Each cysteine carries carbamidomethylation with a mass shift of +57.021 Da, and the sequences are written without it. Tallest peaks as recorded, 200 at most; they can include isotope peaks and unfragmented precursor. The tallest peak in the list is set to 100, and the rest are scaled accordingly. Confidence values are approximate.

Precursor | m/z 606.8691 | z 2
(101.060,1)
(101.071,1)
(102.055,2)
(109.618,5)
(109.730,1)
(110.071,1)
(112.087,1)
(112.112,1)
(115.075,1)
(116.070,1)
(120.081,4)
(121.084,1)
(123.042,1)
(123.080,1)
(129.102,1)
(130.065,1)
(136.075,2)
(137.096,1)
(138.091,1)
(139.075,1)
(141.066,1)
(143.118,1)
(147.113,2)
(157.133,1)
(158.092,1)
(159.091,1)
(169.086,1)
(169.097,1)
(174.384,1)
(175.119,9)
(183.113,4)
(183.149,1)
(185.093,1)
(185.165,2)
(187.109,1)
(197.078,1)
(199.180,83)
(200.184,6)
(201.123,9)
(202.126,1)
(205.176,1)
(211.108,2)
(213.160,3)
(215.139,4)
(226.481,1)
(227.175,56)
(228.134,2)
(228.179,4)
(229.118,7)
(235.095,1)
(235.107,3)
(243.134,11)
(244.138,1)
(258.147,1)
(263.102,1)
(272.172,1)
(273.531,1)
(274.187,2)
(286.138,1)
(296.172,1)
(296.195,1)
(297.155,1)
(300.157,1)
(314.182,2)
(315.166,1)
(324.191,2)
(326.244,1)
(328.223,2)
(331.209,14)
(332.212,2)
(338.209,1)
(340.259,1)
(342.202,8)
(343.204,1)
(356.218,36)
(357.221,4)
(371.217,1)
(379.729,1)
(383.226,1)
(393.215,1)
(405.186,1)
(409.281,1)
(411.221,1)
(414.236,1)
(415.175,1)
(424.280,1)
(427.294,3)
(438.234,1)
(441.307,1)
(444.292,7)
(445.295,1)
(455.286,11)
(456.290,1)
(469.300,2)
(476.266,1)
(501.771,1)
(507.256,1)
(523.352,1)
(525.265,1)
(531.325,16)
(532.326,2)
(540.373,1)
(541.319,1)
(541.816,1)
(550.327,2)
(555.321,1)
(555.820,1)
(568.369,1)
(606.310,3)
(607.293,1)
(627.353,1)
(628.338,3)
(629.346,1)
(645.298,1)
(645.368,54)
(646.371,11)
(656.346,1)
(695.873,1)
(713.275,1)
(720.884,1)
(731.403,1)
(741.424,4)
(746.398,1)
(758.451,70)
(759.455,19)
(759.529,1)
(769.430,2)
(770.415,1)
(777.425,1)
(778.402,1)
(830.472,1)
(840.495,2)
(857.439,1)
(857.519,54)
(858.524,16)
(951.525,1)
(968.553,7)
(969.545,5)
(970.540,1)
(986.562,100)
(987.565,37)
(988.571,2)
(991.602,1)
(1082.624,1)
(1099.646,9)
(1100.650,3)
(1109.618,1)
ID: LLEVLNSIGVR
Match probability: 99%
PTMs: none
Elemental formula: C54H97N15O16
Calculated monoisotopic mass: 1211.7238 Da
Error: -0.1 ppm
Share of listed intensity explained: 89%
Cleavages seen: 10 of 10
Measured neutral mass: 1211.724 Da
Peak identities: y1 = 175.119; y2 = 274.187; y3 = 331.209; y4 = 444.292; y5 = 531.325; y6 = 645.368; y7 = 758.451; y7++ = 379.729; y8 = 857.519; y9 = 986.562; y10 = 1099.646; y10++ = 550.327; b2 = 227.175; b3 = 356.218; b4 = 455.286; b5 = 568.369; y1-NH3 = 158.092; y3-NH3 = 314.182; y6-H2O = 627.353; y6-NH3 = 628.338; y7-NH3 = 741.424; y7-NH3++ = 371.217; y8-NH3 = 840.495; y9-H2O = 968.553; y10-NH3 = 1082.624; y10-H2O++ = 541.319; b3-H2O = 338.209; a2 = 199.180; a3 = 328.223; a4 = 427.294; a5 = 540.373; int(SI-H2O) = 183.113; int(VL-CO) = 185.165; int(SI) = 201.123; int(EV-H2O) = 211.108; int(VL) = 213.160; int(LE-CO) = 215.139; int(LN) = 228.134; int(EV) = 229.118; int(LE) = 243.134; int(SIG) = 258.147; int(LNS-H2O) = 297.155; int(LNS) = 315.166; int(LEV-H2O) = 324.191; int(LEV) = 342.202; int(VLNS) = 414.236; imm(E) = 102.055; imm(R-NH3) = 112.087; a2 13C = 200.184; int(SI) 13C = 202.126; b2 13C = 228.179; int(LE) 13C = 244.138; y3 13C = 332.212; int(LEV) 13C = 343.204; b3 13C = 357.221; y4 13C = 445.295; b4 13C = 456.290; y5 13C = 532.326; y10-H2O++ 13C = 541.816; y6-NH3 13C = 629.346; y6 13C = 646.371; y7 13C = 759.455; y8 13C = 858.524; y9 13C = 987.565; y9 13C2 = 988.571; y10 13C = 1100.650

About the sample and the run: Cleavage enzyme: trypsin. Acquired on Orbitrap Exploris 480 with HCD.